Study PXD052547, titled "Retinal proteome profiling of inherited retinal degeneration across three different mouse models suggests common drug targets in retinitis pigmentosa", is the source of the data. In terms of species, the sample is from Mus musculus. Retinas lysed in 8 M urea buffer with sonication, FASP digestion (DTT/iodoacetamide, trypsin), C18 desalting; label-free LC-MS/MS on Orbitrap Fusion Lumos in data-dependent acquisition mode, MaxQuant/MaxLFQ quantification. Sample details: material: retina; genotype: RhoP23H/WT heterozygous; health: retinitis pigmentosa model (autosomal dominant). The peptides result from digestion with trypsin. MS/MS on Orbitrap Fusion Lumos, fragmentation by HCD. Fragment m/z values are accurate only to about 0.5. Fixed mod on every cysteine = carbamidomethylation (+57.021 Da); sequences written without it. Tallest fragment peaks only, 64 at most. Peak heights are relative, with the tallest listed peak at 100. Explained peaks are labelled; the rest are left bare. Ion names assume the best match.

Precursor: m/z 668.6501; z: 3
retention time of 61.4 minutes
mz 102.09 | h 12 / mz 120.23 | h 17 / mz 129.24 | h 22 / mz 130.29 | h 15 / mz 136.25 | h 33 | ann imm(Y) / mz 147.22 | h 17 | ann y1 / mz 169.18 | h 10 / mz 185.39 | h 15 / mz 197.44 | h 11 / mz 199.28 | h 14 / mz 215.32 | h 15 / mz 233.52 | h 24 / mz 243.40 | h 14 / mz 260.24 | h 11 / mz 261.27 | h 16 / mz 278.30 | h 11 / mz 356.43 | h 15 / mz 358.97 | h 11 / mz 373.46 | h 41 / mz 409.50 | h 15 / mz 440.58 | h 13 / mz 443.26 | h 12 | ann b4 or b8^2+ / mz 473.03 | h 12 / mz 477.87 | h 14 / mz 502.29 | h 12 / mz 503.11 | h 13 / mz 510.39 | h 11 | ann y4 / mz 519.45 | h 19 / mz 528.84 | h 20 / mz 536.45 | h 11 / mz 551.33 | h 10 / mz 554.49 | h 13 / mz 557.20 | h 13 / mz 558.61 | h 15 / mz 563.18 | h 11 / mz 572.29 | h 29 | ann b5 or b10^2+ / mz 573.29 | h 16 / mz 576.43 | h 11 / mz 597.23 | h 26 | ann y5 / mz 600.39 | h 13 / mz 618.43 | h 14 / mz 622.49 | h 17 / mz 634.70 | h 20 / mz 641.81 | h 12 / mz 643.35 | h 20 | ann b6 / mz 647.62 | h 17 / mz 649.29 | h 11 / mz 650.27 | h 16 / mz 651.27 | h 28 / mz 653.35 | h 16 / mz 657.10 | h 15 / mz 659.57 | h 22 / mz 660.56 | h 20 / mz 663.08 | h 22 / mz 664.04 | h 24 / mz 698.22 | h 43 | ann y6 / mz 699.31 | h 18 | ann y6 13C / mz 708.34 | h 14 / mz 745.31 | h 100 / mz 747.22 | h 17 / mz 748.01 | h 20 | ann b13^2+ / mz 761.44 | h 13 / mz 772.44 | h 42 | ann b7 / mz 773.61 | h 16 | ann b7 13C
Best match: KNISEAELEEYTSTMMK, probability 0.99
Chemical formula: C84H138N20O32S2
Intensity explained: 24%
Bonds covered: 6 of 16
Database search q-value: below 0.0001
Taxon: Mus musculus
Order not fixed by the main ion series: K1-A6, L8-Y11, T14-M16